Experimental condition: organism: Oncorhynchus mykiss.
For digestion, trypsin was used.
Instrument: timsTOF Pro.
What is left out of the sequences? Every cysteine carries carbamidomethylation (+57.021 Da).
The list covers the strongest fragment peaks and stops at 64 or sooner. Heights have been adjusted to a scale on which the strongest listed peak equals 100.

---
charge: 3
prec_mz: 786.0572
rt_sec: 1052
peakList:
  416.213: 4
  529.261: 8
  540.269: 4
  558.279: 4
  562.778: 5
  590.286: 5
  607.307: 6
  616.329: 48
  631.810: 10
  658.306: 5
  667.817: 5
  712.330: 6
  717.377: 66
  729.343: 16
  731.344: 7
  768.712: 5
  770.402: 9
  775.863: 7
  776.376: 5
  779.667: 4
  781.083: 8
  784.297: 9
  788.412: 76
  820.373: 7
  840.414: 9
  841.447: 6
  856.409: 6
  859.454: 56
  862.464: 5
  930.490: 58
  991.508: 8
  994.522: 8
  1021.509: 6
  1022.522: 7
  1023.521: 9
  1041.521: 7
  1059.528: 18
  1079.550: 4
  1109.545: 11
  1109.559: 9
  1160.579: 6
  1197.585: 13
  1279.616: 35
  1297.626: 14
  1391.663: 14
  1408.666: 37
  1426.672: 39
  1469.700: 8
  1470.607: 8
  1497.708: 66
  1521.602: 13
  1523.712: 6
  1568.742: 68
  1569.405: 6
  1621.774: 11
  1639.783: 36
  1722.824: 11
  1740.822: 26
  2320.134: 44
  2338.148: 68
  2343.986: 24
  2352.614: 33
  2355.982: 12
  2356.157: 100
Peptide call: AESKPESPPVSSTEAAATPAATEK
How sure: 90%
PTMs: none
Theoretical neutral mass: 2355.1442 Da
Mass error: +2.4 ppm
Backbone bonds with an ion: 11 of 23
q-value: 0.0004
Measured neutral mass: 2355.150 Da
Order taken from the database: A1-K4, P5-S7, P8-V10, P19-K24
Annotated peaks:
616.33  y6
717.38  y7
788.41  y8
859.45  y9
930.49  y10
1059.53  y11
1160.58  y12
667.82  y14++
416.21  b4
729.34  b7
1022.52  b10
1109.55  b11
1297.63  b13
1426.67  b14
1497.71  b15
1568.74  b16
1639.78  b17
1740.82  b18
770.40  y8-H2O
841.45  y9-H2O
1041.52  y11-H2O
590.29  b12-NH3++
1279.62  b13-H2O
1408.67  b14-H2O
775.86  b16-H2O++
1621.77  b17-H2O
1722.82  b18-H2O
994.52  a10
2356.16  precursor
607.31  int. PESPPV
1023.52  b10 M+1